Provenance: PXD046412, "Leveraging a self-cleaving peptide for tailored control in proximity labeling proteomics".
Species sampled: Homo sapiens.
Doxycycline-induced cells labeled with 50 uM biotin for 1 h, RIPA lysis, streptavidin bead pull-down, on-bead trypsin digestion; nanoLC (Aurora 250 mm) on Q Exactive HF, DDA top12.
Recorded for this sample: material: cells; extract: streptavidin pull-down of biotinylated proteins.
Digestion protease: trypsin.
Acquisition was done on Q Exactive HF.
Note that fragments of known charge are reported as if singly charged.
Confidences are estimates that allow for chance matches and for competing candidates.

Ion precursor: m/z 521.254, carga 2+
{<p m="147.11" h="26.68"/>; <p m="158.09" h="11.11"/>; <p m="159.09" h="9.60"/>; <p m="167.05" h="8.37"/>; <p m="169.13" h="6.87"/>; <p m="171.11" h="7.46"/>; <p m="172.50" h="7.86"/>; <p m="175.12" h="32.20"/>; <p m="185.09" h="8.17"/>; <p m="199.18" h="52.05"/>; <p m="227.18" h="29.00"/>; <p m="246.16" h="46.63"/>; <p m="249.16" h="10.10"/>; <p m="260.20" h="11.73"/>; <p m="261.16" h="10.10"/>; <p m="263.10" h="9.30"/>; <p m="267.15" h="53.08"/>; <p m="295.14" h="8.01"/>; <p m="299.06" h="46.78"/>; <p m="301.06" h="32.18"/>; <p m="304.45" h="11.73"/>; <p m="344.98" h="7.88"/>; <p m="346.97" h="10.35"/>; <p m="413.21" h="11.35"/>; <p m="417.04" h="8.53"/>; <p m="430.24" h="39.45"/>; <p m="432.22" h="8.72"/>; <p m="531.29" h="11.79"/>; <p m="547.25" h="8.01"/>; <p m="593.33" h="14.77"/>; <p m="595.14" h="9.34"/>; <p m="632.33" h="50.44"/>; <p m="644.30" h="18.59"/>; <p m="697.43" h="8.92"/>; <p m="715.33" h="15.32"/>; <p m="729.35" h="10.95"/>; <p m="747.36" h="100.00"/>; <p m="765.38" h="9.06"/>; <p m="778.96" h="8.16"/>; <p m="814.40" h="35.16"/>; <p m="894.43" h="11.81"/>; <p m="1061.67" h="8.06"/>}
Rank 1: FFDTTPTGR
Probability correct: 0.99
PTMs: none | Molecular formula: C47H68N12O15 | Calculated monoisotopic mass: 1040.4927 Da | Matched intensity: 41% | Backbone bonds with an ion: 6 of 8 | Order not fixed by the main ion series: P6-G8
Explained peaks: y1+ = 175.12 | y4+ = 430.24 | y5+ = 531.29 | y6+ = 632.33 | y7+ = 747.36 | y8+ = 894.43 | b2+ = 295.14 | y1-NH3+ = 158.09 | y4-NH3+ = 413.21 | y7-H2O+ = 729.35 | a2+ = 267.15 | int. FD = 263.10